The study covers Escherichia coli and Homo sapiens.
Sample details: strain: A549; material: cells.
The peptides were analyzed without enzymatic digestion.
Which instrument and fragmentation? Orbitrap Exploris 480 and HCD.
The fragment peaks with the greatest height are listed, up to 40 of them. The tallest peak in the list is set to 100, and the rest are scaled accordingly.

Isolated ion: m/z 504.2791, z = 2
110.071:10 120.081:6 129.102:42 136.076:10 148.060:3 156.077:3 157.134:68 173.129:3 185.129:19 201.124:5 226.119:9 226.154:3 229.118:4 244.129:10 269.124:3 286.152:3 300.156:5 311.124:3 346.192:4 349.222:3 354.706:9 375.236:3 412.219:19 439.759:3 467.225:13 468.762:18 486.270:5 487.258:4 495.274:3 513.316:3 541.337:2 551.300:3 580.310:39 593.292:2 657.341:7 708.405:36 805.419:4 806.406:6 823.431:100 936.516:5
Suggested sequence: ALDKIRYE [99%]
Mods: none; Elemental formula: C45H74N12O14; Theoretical neutral mass: 1006.5447 Da; Mass error: -1.1 ppm; Explained intensity: 78%; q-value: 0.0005; Neutral mass: 1006.544 Da
Assigned peaks: imm. Y (136.076); y1 (148.060); a2 (157.134); b2 (185.129); internal LD-CO (201.124); internal LD (229.118); internal DK (244.129); b3 (300.156); y2 (311.124); y5-NH3^2+ (346.192); b6^2+ (349.222); y5^2+ (354.706); y6^2+ (412.219); y3 (467.225); y7^2+ (468.762); parent-H2O^2+ (495.274); internal DKIR (513.316); b5 (541.337); y4 (580.310); y5 (708.405); y6-H2O (805.419); y6-NH3 (806.406); y6 (823.431); y7 (936.516)